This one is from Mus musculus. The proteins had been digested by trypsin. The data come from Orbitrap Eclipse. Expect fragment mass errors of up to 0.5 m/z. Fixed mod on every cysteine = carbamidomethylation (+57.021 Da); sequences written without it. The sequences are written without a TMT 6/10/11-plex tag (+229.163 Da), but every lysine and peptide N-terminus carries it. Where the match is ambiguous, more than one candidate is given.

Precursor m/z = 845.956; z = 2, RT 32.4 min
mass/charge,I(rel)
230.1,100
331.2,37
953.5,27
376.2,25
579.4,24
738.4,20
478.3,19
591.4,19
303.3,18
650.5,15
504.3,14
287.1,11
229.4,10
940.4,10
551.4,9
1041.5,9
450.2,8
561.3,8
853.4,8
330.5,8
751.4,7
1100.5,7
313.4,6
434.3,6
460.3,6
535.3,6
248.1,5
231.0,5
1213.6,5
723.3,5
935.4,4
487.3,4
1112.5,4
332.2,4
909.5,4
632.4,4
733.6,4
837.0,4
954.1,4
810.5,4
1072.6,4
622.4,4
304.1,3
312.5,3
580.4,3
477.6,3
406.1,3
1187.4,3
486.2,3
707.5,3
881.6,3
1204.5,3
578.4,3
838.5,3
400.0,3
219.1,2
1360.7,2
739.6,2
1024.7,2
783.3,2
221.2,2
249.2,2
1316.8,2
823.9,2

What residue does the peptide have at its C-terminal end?
Residue: lysine (K).

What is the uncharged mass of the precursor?
In daltons, 1689.897, from (m/z − 1.00728) × 2.

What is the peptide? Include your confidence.
TFTATSDFSQK
Match probability: 99%

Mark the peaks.
376.2 → y1
504.3 → y2
591.4 → y3
738.4 → y4
853.4 → y5
940.4 → y6
1041.5 → y7
1112.5 → y8
1213.6 → y9
1360.7 → y10
331.2 → b1
478.3 → b2
579.4 → b3
650.5 → b4
751.4 → b5
838.5 → b6
953.5 → b7
1100.5 → b8
1187.4 → b9
487.3 → y2-NH3
460.3 → b2-H2O
561.3 → b3-H2O
632.4 → b4-H2O
935.4 → b7-H2O
303.3 → a1
450.2 → a2
551.4 → a3
622.4 → a4
810.5 → a6
1072.6 → a8
837.0 → parent-H2O++
580.4 → b3 M+1
739.6 → y4 M+1